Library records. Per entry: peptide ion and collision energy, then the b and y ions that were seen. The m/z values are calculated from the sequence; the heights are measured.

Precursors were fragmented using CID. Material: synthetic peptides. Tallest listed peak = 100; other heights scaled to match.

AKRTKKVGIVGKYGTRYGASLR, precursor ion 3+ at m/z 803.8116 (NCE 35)
252.150 <1> (y_5 2+), 288.203 <1> (y_2), 356.240 <8> (b_3), 357.243 <3> (b_6 2+)
375.235 <3> (y_3), 406.777 <2> (b_7 2+), 435.288 <2> (b_8 2+), 446.272 <1> (y_4)
457.288 <3> (b_4), 462.257 <1> (y_8 2+), 490.767 <3> (y_9 2+), 491.830 <9> (b_9 2+)
503.294 <7> (y_5), 541.364 <21> (b_10 2+), 569.875 <8> (b_11 2+), 572.299 <7> (y_10 2+)
585.383 <8> (b_5), 633.922 <23> (b_12 2+), 636.346 <6> (y_11 2+), 664.857 <2> (y_12 2+)
666.357 <19> (y_6), 713.478 <6> (b_6), 714.391 <10> (y_13 2+), 715.454 <13> (b_13 2+)
743.964 <4> (b_14 2+), 794.488 <17> (b_15 2+), 799.444 <1> (y_15 2+), 812.547 <6> (b_7)
822.458 <1> (y_7), 848.978 <25> (y_16 2+), 869.568 <4> (b_8), 872.539 <15> (b_16 2+)
913.026 <30> (y_17 2+), 923.506 <2> (y_8), 954.070 <2> (b_17 2+), 977.073 <27> (y_18 2+)
980.527 <4> (y_9), 982.581 <13> (b_18 2+), 982.652 <13> (b_9), 1027.597 <100> (y_19 2+)
1061.616 <6> (b_20 2+), 1081.720 <10> (b_10), 1118.158 <56> (b_21 2+), 1138.742 <6> (b_11)
1143.591 <1> (y_10), 1169.695 <1> (y_21 2+), 1266.837 <3> (b_12), 1271.686 <1> (y_11)
1328.707 <1> (y_12), 1429.900 <1> (b_13), 1597.881 <1> (y_15), 1696.949 <1> (y_16)

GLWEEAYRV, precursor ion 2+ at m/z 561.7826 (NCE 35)
171.113 <1> (b_2), 274.187 <7> (y_2), 319.169 <1> (y_5 2+), 357.192 <3> (b_3)
437.251 <9> (y_3), 476.730 <30> (y_7 2+), 486.235 <5> (b_4), 503.243 <100> (b_8 2+)
508.288 <7> (y_4), 533.272 <2> (y_8 2+), 615.277 <4> (b_5), 637.330 <8> (y_5)
686.314 <6> (b_6), 766.373 <8> (y_6), 849.378 <6> (b_7), 952.452 <3> (y_7)
1005.479 <8> (b_8), 1065.536 <1> (y_8)

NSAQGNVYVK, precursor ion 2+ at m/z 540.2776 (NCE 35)
202.082 <30> (b_2), 246.181 <16> (y_2), 273.119 <46> (b_3), 311.682 <3> (y_5 2+)
340.192 <2> (y_6 2+), 401.178 <21> (b_4), 404.222 <11> (y_7 2+), 409.245 <25> (y_3)
439.740 <17> (y_8 2+), 458.199 <7> (b_5), 483.256 <38> (y_9 2+), 508.313 <100> (y_4)
572.242 <11> (b_6), 622.356 <9> (y_5), 671.311 <8> (b_7), 679.377 <87> (y_6)
807.436 <66> (y_7), 834.374 <18> (b_8), 878.473 <37> (y_8), 933.442 <80> (b_9)
965.505 <4> (y_9)

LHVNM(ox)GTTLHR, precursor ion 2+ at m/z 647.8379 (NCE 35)
251.150 <58> (b_2), 306.152 <1> (b_5 2+), 312.178 <12> (y_2), 314.182 <1> (y_5 2+)
350.219 <42> (b_3), 385.187 <1> (b_7 2+), 416.211 <1> (y_7 2+), 425.262 <9> (y_3)
464.262 <9> (b_4), 473.232 <4> (y_8 2+), 492.253 <1> (b_9 2+), 522.766 <27> (y_9 2+)
526.310 <17> (y_4), 560.782 <6> (b_10 2+), 591.296 <87> (y_10 2+), 611.297 <23> (b_5)
627.357 <16> (y_5), 668.318 <4> (b_6), 684.379 <24> (y_6), 769.366 <8> (b_7)
831.414 <17> (y_7), 870.414 <6> (b_8), 945.457 <80> (y_8), 983.498 <12> (b_9)
1044.526 <100> (y_9), 1120.557 <20> (b_10)

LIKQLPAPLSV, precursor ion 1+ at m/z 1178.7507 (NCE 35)
355.270 <2> (b_3), 415.255 <35> (y_4), 483.329 <8> (b_4), 486.292 <3> (y_5)
583.345 <100> (y_6), 596.413 <32> (b_5), 693.466 <6> (b_6), 696.429 <33> (y_7)
764.503 <64> (b_7), 824.488 <11> (y_8), 861.556 <7> (b_8), 952.583 <56> (y_9)
974.640 <55> (b_9), 1061.672 <77> (b_10), 1065.667 <3> (y_10)

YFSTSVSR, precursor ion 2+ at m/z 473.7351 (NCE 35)
175.119 <1> (y_1), 262.151 <3> (y_2), 275.153 <1> (y_5 2+), 311.139 <59> (b_2)
318.669 <1> (y_6 2+), 361.219 <5> (y_3), 392.203 <1> (y_7 2+), 398.171 <8> (b_3)
448.251 <9> (y_4), 499.219 <1> (b_4), 549.299 <13> (y_5), 586.251 <1> (b_5)
636.331 <100> (y_6), 685.319 <1> (b_6), 772.351 <1> (b_7), 783.400 <5> (y_7)

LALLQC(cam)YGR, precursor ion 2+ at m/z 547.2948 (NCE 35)
175.119 <2> (y_1), 185.128 <16> (b_2), 232.140 <9> (y_2), 298.213 <43> (b_3)
342.150 <5> (y_5 2+), 395.204 <12> (y_3), 398.692 <5> (y_6 2+), 411.297 <22> (b_4)
455.234 <86> (y_7 2+), 490.753 <9> (y_8 2+), 539.355 <20> (b_5), 555.234 <44> (y_4)
683.293 <100> (y_5), 699.386 <6> (b_6), 796.377 <58> (y_6), 862.449 <8> (b_7)
909.461 <38> (y_7), 919.471 <3> (b_8), 980.498 <4> (y_8)